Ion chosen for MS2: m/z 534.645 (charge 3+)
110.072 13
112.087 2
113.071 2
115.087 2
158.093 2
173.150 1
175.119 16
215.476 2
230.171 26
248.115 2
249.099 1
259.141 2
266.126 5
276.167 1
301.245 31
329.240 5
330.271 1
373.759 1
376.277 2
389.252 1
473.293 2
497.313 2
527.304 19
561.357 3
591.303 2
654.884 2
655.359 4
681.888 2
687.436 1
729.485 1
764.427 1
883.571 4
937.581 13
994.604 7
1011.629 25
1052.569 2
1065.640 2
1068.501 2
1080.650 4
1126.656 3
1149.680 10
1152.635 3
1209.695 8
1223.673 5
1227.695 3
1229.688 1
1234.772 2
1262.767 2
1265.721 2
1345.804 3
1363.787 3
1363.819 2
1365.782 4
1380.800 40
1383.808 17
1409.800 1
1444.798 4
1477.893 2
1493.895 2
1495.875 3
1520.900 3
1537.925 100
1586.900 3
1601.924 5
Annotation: 175.119 = y1, 276.167 = y2, 389.252 = y3, 373.759 = y4(2+), 883.571 = y5, 1011.629 = y6, 1126.656 = y7, 329.240 = b1, 591.303 = b3, 158.093 = y1-NH3, 259.141 = y2-NH3, 729.485 = y4-NH3, 994.604 = y6-NH3, 497.313 = y6-H2O(2+), 1209.695 = y8-CH4SO, 527.304 = b3-CH4SO, 655.359 = b4-CH4SO, 1149.680 = b6-CH4SO, 1262.767 = b7-CH4SO, 654.884 = b7-H2O(2+), 1363.819 = b8-CH4SO, 1409.800 = b8-H2O, 301.245 = a1, 1601.924 = parent, 110.072 = H immonium, 112.087 = R-NH3 immonium, 230.171 = intact tag
Candidate sequences: {"(+229.16)-VM(+15.99)DQHK(+229.16)LTR": 0.99}
Mods: a TMT 6/10/11-plex tag on the N-terminus, oxidation on M2 and a TMT 6/10/11-plex tag on K6
Elemental formula: C63[13C]8H122N18[15N]2O19S
Matched intensity: 44%
Protein's organism: Homo sapiens

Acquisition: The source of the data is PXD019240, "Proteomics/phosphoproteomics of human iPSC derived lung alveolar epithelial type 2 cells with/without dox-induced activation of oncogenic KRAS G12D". In terms of species, the sample is from Homo sapiens. Protease: trypsin. Which instrument? Q Exactive HF-X. The software merged each recognised isotope cluster into one peak at charge 1.